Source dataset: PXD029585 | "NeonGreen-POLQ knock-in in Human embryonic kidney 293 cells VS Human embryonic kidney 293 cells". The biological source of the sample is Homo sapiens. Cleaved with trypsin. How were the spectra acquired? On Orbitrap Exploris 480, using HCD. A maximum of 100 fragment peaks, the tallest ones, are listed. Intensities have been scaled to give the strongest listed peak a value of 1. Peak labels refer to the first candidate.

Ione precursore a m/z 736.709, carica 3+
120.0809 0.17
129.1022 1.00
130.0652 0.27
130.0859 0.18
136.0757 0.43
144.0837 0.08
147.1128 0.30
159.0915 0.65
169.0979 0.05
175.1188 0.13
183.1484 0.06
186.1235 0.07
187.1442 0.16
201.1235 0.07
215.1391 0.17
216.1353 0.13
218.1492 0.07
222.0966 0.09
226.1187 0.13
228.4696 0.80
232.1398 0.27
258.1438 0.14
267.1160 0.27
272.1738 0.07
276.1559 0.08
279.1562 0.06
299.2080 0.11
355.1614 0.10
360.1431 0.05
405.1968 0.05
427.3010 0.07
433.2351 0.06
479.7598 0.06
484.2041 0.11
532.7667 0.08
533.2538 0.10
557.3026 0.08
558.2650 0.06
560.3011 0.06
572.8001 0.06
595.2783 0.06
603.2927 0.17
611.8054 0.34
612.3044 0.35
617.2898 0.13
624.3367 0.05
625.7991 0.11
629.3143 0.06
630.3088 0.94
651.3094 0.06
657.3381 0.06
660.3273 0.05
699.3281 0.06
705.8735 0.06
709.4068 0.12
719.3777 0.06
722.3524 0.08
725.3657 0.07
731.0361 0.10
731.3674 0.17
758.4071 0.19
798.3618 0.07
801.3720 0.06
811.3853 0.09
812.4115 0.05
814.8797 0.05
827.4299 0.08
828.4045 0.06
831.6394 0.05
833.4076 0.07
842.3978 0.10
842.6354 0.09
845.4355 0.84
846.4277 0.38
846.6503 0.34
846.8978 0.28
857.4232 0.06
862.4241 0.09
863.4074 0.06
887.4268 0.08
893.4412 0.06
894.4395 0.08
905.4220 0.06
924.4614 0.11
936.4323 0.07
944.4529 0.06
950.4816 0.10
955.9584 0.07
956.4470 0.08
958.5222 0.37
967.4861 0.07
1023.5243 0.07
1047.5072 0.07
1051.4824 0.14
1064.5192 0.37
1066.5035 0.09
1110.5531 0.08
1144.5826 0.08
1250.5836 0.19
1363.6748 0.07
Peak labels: 147.1128 y1+ +K; 276.1559 y2+ +E; 405.1968 y3+ +E; 533.2538 y4+ +Q; 630.3088 y5+ +P; 758.4071 y6+ +K; 845.4355 y7+ +S; 958.5222 y8+ +I; 479.7598 y8++; 1144.5826 y9+ +W; 572.8001 y9++; 186.1235 b2+ +KG; 299.2080 b3+ +L; 427.3010 b4+ +K; 893.4412 b8+; 950.4816 b9+ +G; 1064.5192 b10+ +N; 532.7667 b10++; 1250.5836 b11+ +W; 625.7991 b11++; 1363.6748 b12+ +I; 129.1022 y1-H2O+; 130.0859 y1-NH3+; 258.1438 y2-H2O+; 612.3044 y5-H2O+; 827.4299 y7-H2O+; 828.4045 y7-NH3+; 731.3674 y12-NH3++; 169.0979 b2-NH3+; 1047.5072 b10-NH3+; 617.2898 b11-NH3++; 731.0361 precursor-NH3+++; 201.1235 internal-IS; 216.1353 internal-SK; 226.1187 internal-PQ; 355.1614 internal-PQE; 484.2041 internal-PQEE; 136.0757 Y immonium; 159.0915 W immonium
Peptide call: KGLKDMGYGNWISKPQEEK
Confidence: high
Mods: none | Monoisotopic mass: 2207.1045 Da | Source protein: Double-stranded RNA-specific adenosine deaminase (ADAR, P55265) | Protein positions: 1201-1219 | Taxon: Homo sapiens | Precursor neutral mass: 2207.105 Da